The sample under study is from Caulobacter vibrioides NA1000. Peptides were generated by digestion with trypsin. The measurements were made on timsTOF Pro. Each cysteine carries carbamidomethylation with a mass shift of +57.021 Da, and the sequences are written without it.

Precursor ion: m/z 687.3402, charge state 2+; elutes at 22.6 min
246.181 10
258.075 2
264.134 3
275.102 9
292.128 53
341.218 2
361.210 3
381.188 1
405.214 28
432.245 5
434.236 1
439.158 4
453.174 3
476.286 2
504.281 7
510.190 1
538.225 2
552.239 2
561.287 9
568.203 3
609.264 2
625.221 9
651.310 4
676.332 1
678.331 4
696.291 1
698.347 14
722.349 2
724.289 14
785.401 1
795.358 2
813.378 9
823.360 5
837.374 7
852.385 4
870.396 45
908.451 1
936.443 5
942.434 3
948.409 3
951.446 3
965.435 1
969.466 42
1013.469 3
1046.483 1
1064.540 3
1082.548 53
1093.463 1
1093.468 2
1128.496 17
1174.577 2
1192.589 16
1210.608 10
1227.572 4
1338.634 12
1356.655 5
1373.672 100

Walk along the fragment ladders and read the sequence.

Converting the precursor at m/z 687.3402 (2+) to neutral mass gives 1372.666 Da.

y fragments, read from the C-terminus, starting with one water and one proton (19.018):
y2 246.181: +227.163 = a gap that could be K + V
y3 361.210: +115.029 = D
y4 432.245: +71.035 = A
y5 561.287: +129.042 = E
y6 698.347: +137.060 = H
y8 870.396: +172.049 = a gap that could be D + G
y9 969.466: +99.070 = V
y10 1082.548: +113.082 = L/I
y11 1210.608: +128.060 = Q
Difference between MH+ and the last y ion: 163.07 = Y

b-ion ladder, read starting at the N-terminus, from a single proton (1.007):
b2 292.128: +291.121 = a gap that could be Q + Y
b3 405.214: +113.086 = L/I
b4 504.281: +99.067 = V
b6 676.332: +172.051 = a gap that could be D + G
b8 942.434: +266.102 = a gap that could be E + H
b9 1013.469: +71.035 = A
b10 1128.496: +115.027 = D
b11 1227.572: +99.076 = V
Interval from the last b ion to the full peptide (MH+ less H2O): 128.09 = K

Sequence with mass gaps: YQLV[gap 172.051]HEADVK. L is written for L/I.

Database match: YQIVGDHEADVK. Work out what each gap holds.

172.051: GD, 172.048 by calculation
The peptide's calculated mass is 1372.662 Da.

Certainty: 99%
Peak annotations: 1373.672 is parent; 292.128 is b2; 1082.548 is y10; 870.396 is y8; 969.466 is y9; 405.214 is b3; 1128.496 is b10; 1192.589 is y11-H2O; 698.347 is y6; 1210.608 is y11; 246.181 is y2; 561.287 is y5; 275.102 is b2-NH3; 504.281 is b4; 432.245 is y4; 852.385 is y8-H2O; 678.331 is parent-H2O^2; 439.158 is int GDHE; 1227.572 is b11; 453.174 is int DHEA; 361.210 is y3; 1064.540 is y10-H2O; 264.134 is a2; 1013.469 is b9; 942.434 is b8; 951.446 is y9-H2O; 476.286 is a4; 341.218 is int QIV; 795.358 is y7-H2O; 676.332 is b6